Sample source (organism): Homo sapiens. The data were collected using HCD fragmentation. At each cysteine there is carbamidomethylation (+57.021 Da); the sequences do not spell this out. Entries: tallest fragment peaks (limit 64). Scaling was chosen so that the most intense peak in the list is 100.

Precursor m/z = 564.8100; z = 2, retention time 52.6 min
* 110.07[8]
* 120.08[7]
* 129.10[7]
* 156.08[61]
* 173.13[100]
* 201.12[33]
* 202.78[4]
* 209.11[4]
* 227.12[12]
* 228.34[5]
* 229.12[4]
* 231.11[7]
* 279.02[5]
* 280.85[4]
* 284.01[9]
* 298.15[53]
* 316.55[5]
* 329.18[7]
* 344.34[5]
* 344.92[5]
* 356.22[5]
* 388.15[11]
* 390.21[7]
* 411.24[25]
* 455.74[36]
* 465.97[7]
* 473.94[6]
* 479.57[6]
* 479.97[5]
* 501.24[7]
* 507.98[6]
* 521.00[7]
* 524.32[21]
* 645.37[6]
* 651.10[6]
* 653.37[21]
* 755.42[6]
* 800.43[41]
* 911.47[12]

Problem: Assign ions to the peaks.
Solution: a2 (173.13); y1 (156.08); y3 (298.15); y7 (800.43); y8-H2O 2+ (455.74); b2 (201.12); y4 (411.24); y5 (524.32); y6 (653.37); y2 (227.12); y8-NH3 (911.47); imm H (110.07); b3 (329.18); int(FEL) (390.21); imm F (120.08); int(ELI) (356.22); y2-H2O (209.11)

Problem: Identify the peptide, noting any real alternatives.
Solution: SLQFELIAAH - 99%

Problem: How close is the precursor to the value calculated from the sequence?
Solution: m/z calculated: 564.8060. Resulting error: +7.0 ppm.

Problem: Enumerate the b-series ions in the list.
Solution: b2 and b3.